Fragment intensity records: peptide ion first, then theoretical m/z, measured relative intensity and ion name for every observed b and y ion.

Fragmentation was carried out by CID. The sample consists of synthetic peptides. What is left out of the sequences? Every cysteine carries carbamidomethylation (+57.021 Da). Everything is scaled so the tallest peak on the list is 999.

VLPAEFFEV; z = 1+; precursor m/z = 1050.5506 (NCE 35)
394.197 [10] y3
510.292 [40] b5
541.266 [10] y4
657.361 [160] b6
670.308 [30] y5
804.429 [330] b7
838.398 [999] y7
933.472 [559] b8
951.482 [10] y8

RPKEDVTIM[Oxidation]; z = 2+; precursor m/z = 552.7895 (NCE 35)
166.053 [280] y1
254.161 [250] b2
279.137 [390] y2
313.666 [20] b5++
363.201 [50] b6++
380.185 [70] y3
382.256 [110] b3
413.725 [240] b7++
426.213 [20] y7++
470.267 [659] b8++
479.253 [250] y4
511.299 [310] b4
594.280 [20] y5
626.326 [180] b5
723.323 [40] y6
725.394 [330] b6
826.442 [569] b7
851.418 [160] y7
939.526 [999] b8
948.471 [30] y8

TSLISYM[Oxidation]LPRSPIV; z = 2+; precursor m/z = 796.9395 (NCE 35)
302.171 [30] b3
328.223 [40] y3
415.255 [100] y4
502.287 [20] b5
571.356 [60] y5
589.816 [20] y10++
633.332 [30] b11++
646.358 [110] y11++
665.350 [60] b6
668.409 [999] y6
681.858 [140] b12++
702.900 [80] y12++
738.400 [470] b13++
746.416 [30] y13++
781.493 [220] y7
812.386 [60] b7
925.470 [290] b8
928.528 [150] y8
1022.523 [30] b9
1091.592 [130] y9
1178.624 [450] y10
1265.656 [110] b11
1291.708 [50] y11

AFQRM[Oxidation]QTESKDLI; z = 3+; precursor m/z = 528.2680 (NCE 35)
219.113 [170] b2
245.186 [10] y2
325.658 [30] b5++
347.171 [40] b3
389.687 [130] b6++
403.219 [40] y7++
440.211 [350] b7++
467.248 [20] y8++
488.308 [50] y4
503.272 [50] b4
504.732 [350] b8++
540.766 [20] y9++
548.248 [20] b9++
575.340 [270] y5
612.296 [20] b10++
618.816 [270] y10++
650.308 [70] b5
669.809 [170] b11++
682.846 [999] y11++
704.383 [330] y6
726.351 [879] b12++
756.380 [40] y12++
778.366 [50] b6
805.430 [140] y7
879.414 [20] b7
1008.457 [20] b8

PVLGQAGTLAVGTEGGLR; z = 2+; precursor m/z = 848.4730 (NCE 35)
288.203 [20] y2
310.213 [70] b3
345.224 [30] y3
367.234 [40] b4
402.246 [150] y4
495.293 [150] b5
531.289 [100] y5
537.301 [20] y11++
565.812 [10] y12++
566.330 [220] b6
601.330 [40] y13++
623.351 [90] b7
632.336 [130] y6
665.360 [30] y14++
689.358 [999] y7
724.399 [80] b8
750.412 [180] y16++
788.426 [539] y8
799.947 [20] y17++
837.483 [140] b9
859.463 [589] y9
908.520 [180] b10
972.547 [340] y10
1007.588 [240] b11
1064.610 [40] b12
1073.595 [220] y11
1130.616 [839] y12
1165.658 [40] b13
1201.654 [460] y13
1294.700 [30] b14
1329.712 [100] y14
1351.722 [20] b15
1386.734 [250] y15
1499.818 [100] y16
1521.827 [40] b17

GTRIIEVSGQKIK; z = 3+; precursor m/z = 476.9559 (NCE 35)
147.113 [50] y1
258.679 [10] y4++
260.197 [40] y2
271.176 [10] b5++
287.190 [90] y5++
315.178 [50] b3
330.706 [519] y6++
335.698 [70] b6++
380.240 [460] y7++
385.232 [90] b7++
388.292 [60] y3
428.262 [160] b4
444.761 [60] y8++
457.259 [40] b9++
501.303 [30] y9++
516.350 [80] y4
521.288 [10] b10++
541.346 [170] b5
557.845 [90] y10++
573.372 [559] y5
585.336 [60] b11++
635.896 [30] y11++
641.878 [300] b12++
660.404 [999] y6
670.388 [989] b6
759.472 [180] y7
769.457 [300] b7
856.489 [40] b8
888.515 [50] y8
913.510 [10] b9
1041.569 [50] b10
1169.664 [10] b11